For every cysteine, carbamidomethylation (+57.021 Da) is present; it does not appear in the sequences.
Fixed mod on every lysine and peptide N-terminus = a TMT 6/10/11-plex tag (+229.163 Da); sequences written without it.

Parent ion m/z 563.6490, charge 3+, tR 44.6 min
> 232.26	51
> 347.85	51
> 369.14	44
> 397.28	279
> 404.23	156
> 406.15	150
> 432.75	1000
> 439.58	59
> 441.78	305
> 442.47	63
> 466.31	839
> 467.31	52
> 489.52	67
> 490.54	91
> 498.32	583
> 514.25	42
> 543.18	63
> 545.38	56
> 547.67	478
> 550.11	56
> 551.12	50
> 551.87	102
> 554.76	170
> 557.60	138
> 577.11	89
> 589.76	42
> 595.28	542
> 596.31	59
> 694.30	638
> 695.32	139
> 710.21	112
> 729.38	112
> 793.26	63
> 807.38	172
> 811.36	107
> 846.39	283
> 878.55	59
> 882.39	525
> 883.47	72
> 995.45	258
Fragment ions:
* 347.85 = y6(2+)
* 369.14 = y3
* 404.23 = y7(2+)
* 406.15 = b5(2+)
* 432.75 = b6-H2O(2+)
* 439.58 = y8(2+)
* 441.78 = b6(2+)
* 466.31 = y4
* 467.31 = y4 M+1
* 490.54 = y9(2+)
* 498.32 = b7(2+)
* 547.67 = b8(2+)
* 557.60 = prec-H2O(3+)
* 595.28 = y5
* 596.31 = y5 M+1
* 694.30 = y6
* 695.32 = y6 M+1
* 710.21 = b4
* 729.38 = b11(2+)
* 807.38 = y7
* 811.36 = b5
* 878.55 = y8
* 882.39 = b6
* 883.47 = b6 M+1
* 995.45 = b7
Matches:
  FAVYTALVEPHGR (confidence 99%)
Modifications: only the fixed ones; Formula: C76[13C]4H122N19[15N]O20; Monoisotopic mass: 1687.9249 Da; Share of listed intensity explained: 82%; Bonds covered: 8 of 12; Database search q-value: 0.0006; Organism: Mus musculus; Specificity: one end was not made by the enzyme; Stretches of unproven order: F1-Y4, G12-R13

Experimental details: Taxon: Mus musculus. Protein digestion was performed with trypsin. Fragmentation was carried out by CID, with Orbitrap Fusion Lumos as the instrument. Fragments were measured at unit resolution, so match them within 0.5 m/z.